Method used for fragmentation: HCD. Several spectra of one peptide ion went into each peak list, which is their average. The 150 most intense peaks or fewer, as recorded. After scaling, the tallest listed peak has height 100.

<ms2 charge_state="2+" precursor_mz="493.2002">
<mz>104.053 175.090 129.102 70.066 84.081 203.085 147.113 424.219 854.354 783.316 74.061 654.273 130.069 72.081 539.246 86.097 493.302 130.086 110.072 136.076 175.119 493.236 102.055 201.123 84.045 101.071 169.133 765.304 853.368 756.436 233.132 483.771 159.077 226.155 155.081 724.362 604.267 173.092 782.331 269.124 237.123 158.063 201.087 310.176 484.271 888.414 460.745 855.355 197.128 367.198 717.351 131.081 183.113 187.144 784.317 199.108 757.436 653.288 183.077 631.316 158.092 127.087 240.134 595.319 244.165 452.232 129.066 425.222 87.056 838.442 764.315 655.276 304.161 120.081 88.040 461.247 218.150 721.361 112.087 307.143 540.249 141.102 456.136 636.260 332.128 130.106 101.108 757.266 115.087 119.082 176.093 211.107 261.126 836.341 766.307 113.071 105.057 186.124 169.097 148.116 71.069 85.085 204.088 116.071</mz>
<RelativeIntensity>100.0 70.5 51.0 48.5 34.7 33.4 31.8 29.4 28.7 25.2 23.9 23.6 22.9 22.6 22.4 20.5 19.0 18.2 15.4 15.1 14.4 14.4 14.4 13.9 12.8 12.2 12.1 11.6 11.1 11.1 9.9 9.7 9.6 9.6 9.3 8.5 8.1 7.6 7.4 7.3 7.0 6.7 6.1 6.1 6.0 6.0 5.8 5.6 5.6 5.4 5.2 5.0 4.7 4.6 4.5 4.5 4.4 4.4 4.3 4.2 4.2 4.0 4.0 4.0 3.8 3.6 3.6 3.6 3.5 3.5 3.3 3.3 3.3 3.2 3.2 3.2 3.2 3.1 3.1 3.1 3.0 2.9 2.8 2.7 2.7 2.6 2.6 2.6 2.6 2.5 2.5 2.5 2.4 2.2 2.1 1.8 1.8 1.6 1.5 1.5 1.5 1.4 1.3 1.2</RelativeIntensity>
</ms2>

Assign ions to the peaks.
147.113: y1, 310.176: y2, 367.198: y3, 424.219: y4, 539.246: y5, 654.273: y6, 783.316: y7, 854.354: y8, 203.085: b2, 332.128: b3, 129.102: y1-H2O, 130.086: y1-NH3, 765.304: y7-H2O, 836.341: y8-H2O, 175.090: a2, 173.092: internal-AE-CO, 183.077: internal-AE-H2O, 201.087: internal-AE, 84.045: immonium E-H2O, 84.081: immonium K-NH3, 101.108: immonium K, 102.055: immonium E, 104.053: immonium M, 136.076: immonium Y, 85.085: immonium K-NH3 isotope, 105.057: immonium M isotope, 130.106: y1-H2O isotope, 148.116: y1 isotope, 176.093: a2 isotope, 204.088: b2 isotope, 425.222: y4 isotope, 540.249: y5 isotope, 655.276: y6 isotope, 766.307: y7-H2O isotope, 784.317: y7 isotope, 855.355: y8 isotope

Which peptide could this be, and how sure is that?
MAEN[Deamidated]N[Deamidated]GGYK (firm, 99%)

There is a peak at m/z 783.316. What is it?
The ion at m/z 783.316 is y7, corresponding to the last 7 residues (ENNGGYK), charge 1+.